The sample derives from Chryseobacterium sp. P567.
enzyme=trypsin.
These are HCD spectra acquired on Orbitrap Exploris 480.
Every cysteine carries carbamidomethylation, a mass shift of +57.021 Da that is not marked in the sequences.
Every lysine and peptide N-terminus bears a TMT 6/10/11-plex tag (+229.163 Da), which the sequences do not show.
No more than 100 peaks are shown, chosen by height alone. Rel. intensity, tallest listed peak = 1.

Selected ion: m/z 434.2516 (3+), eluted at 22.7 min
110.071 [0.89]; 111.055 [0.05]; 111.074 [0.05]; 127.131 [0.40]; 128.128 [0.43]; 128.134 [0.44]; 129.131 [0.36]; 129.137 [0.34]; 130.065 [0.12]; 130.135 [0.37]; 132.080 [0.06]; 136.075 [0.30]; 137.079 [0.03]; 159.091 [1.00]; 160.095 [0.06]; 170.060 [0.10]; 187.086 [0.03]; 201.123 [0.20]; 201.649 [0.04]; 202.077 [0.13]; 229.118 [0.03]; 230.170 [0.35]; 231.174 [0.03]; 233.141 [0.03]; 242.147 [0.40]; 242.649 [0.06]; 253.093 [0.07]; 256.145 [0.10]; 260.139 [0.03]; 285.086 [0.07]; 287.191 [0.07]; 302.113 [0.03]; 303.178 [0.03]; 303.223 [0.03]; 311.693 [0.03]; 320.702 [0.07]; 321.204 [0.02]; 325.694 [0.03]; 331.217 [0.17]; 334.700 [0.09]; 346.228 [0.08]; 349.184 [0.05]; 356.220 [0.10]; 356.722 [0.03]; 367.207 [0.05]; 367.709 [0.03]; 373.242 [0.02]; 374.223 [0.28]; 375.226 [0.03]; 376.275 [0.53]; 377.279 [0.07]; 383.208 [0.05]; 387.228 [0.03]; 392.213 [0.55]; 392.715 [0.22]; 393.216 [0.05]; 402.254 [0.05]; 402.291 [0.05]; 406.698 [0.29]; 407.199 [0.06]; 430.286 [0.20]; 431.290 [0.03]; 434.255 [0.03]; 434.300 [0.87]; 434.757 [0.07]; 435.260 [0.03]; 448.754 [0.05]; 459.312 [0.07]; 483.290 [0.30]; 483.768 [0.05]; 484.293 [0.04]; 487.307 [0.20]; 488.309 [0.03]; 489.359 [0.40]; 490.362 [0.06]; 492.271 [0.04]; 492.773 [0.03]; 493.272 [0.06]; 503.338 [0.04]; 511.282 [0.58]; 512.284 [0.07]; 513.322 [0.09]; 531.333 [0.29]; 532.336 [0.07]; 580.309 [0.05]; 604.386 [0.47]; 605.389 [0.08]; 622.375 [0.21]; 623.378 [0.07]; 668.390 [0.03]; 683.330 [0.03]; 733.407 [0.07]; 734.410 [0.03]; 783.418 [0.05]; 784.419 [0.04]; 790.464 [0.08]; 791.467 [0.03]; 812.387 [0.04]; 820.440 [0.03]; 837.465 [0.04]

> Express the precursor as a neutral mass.
Evaluating 3 × (m/z − 1.00728) gives 1299.733 Da.

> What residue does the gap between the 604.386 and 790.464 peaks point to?
Peak-to-peak difference 186.078; matches tryptophan (W), residue mass 186.079.

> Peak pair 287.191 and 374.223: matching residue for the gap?
The gap equals 87.032 and corresponds to serine (S), which has a residue mass of 87.032.

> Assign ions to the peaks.
376.275 [y_1], 489.359 [y_2], 604.386 [y_3], 790.464 [y_4], 287.191 [b_1], 374.223 [b_2], 511.282 [b_3], 256.145 [b_3(2+)], 349.184 [b_4(2+)], 812.387 [b_5], 406.698 [b_5(2+)], 493.272 [b_3-H2O], 346.228 [a_2], 483.290 [a_3], 201.123 [int. N(+0.98)I-CO], 229.118 [int. N(+0.98)I], 302.113 [int. WN(+0.98)], 110.071 [imm H], 159.091 [imm W], 230.170 [intact tag], 127.131 [reporter], 128.128 [reporter], 128.134 [reporter], 129.131 [reporter], 129.137 [reporter], 130.135 [reporter], 111.074 [imm H+i], 160.095 [imm W+i], 231.174 [intact tag+i], 375.226 [b_2+i], 377.279 [y_1+i], 407.199 [b_5(2+)+i], 484.293 [a_3+i], 490.362 [y_2+i], 512.284 [b_3+i], 605.389 [y_3+i], 791.467 [y_4+i]

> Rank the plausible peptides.
GSHWN(+0.98)IK
How sure: 99%
Other possibilities: none

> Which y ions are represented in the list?
y1, y2, y3 and y4.

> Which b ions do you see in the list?
b1, b2, b3, b4 and b5.